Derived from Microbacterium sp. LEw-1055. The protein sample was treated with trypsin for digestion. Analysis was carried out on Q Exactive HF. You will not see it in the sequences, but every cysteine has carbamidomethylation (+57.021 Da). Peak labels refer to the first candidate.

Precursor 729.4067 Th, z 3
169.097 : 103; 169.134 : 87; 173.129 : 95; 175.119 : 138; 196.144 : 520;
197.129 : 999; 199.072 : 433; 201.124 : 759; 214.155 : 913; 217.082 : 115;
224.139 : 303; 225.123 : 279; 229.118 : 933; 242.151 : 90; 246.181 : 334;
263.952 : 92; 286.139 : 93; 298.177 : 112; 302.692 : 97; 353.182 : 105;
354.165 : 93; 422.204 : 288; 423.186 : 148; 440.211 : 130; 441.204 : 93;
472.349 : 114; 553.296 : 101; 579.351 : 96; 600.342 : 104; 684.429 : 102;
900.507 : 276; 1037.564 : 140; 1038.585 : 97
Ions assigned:
246.181,y2
472.349,y4
684.429,y6
900.507,y8
1037.564,y9
242.151,b2
224.139,b2-H2O
225.123,b2-NH3
353.182,b3-H2O
354.165,b3-NH3
440.211,b4-H2O
553.296,b5-H2O
214.155,a2
298.177,int(SIP)
579.351,int(PAPSLL)
Assignment: QIESIPAPSLLHSEPDLLVK (prob. 90%)
PTMs: none
Elemental formula: C99H164N24O31
Theoretical neutral mass: 2185.1994 Da
Mass error: -0.5 ppm
Backbone bonds with an ion: 6 of 19
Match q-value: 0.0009